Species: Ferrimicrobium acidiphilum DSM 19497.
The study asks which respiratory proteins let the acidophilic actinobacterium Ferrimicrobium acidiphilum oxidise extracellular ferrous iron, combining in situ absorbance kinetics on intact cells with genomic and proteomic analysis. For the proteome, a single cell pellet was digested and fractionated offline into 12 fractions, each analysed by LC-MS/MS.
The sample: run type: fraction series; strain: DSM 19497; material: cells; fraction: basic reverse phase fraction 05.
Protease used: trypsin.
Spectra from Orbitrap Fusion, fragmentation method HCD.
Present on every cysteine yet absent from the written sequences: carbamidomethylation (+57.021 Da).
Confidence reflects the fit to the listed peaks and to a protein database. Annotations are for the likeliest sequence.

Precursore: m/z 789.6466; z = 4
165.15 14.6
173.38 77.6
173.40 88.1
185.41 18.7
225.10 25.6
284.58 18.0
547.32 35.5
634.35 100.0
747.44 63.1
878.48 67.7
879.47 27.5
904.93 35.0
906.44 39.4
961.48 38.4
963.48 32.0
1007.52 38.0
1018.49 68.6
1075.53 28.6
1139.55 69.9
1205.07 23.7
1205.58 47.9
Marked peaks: y5 at 547.32, y6 at 634.35, y7 at 747.44, y8 at 878.48, y9 at 1007.52, b2 at 225.10, b17²⁺ at 904.93, b18²⁺ at 961.48, b19²⁺ at 1018.49, b21²⁺ at 1139.55, b22²⁺ at 1205.07, b22²⁺ 13C at 1205.58
Best candidate: SHPGVTATMFETLANHNINIEMISTSAIR, 0.90
Modified residues: none
Precursor mass error: +1.1 ppm
Share of listed intensity explained: 64%
Backbone bonds with an ion: 9 of 28
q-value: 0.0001